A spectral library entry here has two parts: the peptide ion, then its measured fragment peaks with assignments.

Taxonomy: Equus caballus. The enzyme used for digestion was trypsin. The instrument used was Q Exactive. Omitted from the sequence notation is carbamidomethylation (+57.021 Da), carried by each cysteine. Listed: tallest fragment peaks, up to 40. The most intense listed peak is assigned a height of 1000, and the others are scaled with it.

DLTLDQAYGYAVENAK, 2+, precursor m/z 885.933
[101.071] 95 "Q immonium"
[120.081] 106
[129.102] 210 "y1-H2O+"
[130.086] 129 "y1-NH3+"
[136.076] 279 "Y immonium"
[147.113] 176 "y1+"
[175.119] 73
[187.144] 378 "internal LT-CO"
[201.123] 1000 "a2+"
[215.139] 184 "internal LT"
[218.150] 126 "y2+"
[221.092] 130 "internal YG"
[229.118] 677 "b2+"
[244.093] 235 "internal DQ"
[284.160] 108
[292.129] 177 "internal AYG"
[312.155] 665 "b3-H2O+"
[315.130] 148 "internal DQA"
[315.166] 84 "y3-NH3+"
[330.166] 595 "b3+"
[332.192] 242 "y3+"
[357.176] 72 "internal LDQ"
[384.155] 71 "internal YGY"
[405.107] 89
[425.238] 120 "b4-H2O+"
[443.225] 91 "y4-H2O+"
[452.277] 91
[461.235] 275 "y4+"
[560.304] 174 "y5+"
[566.224] 71
[631.342] 197 "y6+"
[794.404] 73 "y7+"
[820.392] 138
[851.426] 310 "y8+"
[1014.489] 206 "y9+"
[1034.485] 87
[1085.526] 136 "y10+"
[1091.512] 115
[1147.534] 185
[1329.616] 75
P(correct): 99%

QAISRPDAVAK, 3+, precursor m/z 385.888
[101.071] 100 "a1+"
[129.102] 1000 "y1-H2O+"
[130.086] 883 "y1-NH3+"
[147.113] 708 "y1+"
[154.097] 390
[155.081] 511
[157.134] 114
[172.108] 93 "a2+"
[182.092] 301 "b2-H2O+"
[183.076] 114 "b2-NH3+"
[200.139] 128 "y2-H2O+"
[201.123] 95 "y2-NH3+"
[213.087] 88 "internal PD"
[218.150] 430 "y2+"
[227.114] 188
[244.140] 97 "internal SR"
[284.124] 128 "internal PDA"
[375.698] 685 "b7-H2O++"
[388.256] 64 "y4+"
[411.217] 289 "b8-H2O++"
[422.238] 322 "y8++"
[446.754] 128
[456.220] 266 "internal SRPD"
[460.751] 147 "b9-H2O++"
[527.257] 374
[569.304] 207
[598.331] 131
[600.334] 88 "y6+"
[626.325] 264
[640.341] 266
[669.368] 91
[697.362] 144
[711.414] 78
[739.410] 136 "y7-NH3+"
[750.389] 91 "b7-H2O+"
[751.373] 127 "b7-NH3+"
[782.454] 93
[810.446] 99
[821.426] 133 "b8-H2O+"
[822.418] 110 "b8-NH3+"
P(correct): 99%

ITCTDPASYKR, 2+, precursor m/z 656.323
[116.017] 22
[119.082] 140
[129.102] 50
[133.043] 234 "C(cam) immonium"
[142.123] 104
[153.066] 27
[171.077] 43
[175.119] 203 "y1+"
[187.144] 211 "a2+"
[189.069] 22
[197.128] 50 "b2-H2O+"
[215.139] 93 "b2+"
[227.048] 37
[234.091] 82 "internal TC-CO"
[244.075] 47 "internal TC-H2O"
[244.166] 21
[256.129] 21 "internal PAS"
[262.086] 162 "internal TC"
[266.150] 28
[272.124] 27
[303.214] 24 "y2+"
[357.159] 73 "b3-H2O+"
[359.102] 57 "internal CTD-H2O"
[361.204] 64 "y6++"
[377.112] 81 "internal CTD"
[478.161] 34 "internal TCTD"
[528.244] 52
[540.744] 21 "y9-NH3++"
[553.307] 42 "y4+"
[599.780] 24 "y10++"
[624.347] 35 "y5+"
[646.818] 21
[647.320] 23 "p-H2O++"
[703.390] 33 "y6-H2O+"
[704.373] 53 "y6-NH3+"
[721.399] 1000 "y6+"
[836.425] 110 "y7+"
[937.475] 153 "y8+"
[1097.504] 133 "y9+"
[1198.556] 45 "y10+"
P(correct): 99%